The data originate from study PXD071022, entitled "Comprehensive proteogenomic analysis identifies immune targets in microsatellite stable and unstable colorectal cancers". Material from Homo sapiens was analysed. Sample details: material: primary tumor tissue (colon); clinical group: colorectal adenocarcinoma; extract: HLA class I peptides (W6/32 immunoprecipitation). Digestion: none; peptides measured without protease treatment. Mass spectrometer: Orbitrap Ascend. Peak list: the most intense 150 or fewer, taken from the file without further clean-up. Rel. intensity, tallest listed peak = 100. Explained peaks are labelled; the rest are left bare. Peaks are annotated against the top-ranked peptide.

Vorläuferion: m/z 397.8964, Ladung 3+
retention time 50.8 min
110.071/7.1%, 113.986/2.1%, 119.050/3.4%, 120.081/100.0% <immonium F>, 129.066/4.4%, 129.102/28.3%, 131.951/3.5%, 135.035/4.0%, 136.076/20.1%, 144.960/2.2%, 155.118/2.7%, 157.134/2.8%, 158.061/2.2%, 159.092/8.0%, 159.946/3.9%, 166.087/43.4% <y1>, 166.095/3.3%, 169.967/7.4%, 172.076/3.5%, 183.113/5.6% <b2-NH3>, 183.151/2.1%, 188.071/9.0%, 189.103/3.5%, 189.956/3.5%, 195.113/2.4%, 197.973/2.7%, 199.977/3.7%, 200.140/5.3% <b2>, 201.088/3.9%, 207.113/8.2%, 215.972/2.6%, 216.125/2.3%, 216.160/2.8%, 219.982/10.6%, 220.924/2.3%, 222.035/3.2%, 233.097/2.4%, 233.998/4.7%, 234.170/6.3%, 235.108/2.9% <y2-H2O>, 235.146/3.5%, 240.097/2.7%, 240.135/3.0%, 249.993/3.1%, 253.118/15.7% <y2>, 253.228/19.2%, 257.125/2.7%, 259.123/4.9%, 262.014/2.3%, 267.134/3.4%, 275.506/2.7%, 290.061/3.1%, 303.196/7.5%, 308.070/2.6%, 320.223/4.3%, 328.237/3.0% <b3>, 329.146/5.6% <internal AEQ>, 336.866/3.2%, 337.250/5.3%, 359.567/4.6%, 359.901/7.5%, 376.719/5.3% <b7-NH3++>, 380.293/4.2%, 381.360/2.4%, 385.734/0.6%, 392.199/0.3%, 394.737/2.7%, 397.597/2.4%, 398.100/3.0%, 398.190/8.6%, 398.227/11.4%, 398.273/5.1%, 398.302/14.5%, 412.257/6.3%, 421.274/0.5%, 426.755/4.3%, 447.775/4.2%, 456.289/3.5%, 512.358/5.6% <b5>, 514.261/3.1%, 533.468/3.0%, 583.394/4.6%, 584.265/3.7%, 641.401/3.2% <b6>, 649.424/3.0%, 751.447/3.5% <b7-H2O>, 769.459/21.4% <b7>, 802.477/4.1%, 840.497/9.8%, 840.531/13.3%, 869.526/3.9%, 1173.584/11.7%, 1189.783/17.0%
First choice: KAKIAEQVASF - 99%
Modifications: none; Calculated mass: 1190.6659 Da; Intensity explained: 34%; Bond coverage: 7 of 10; Source protein: Catenin alpha-1 (CTNNA1, P35221); Protein positions: 681-691; Neutral mass: 1190.667 Da; Order not fixed by the main ion series: K1-A2, I4-A5, V8-A9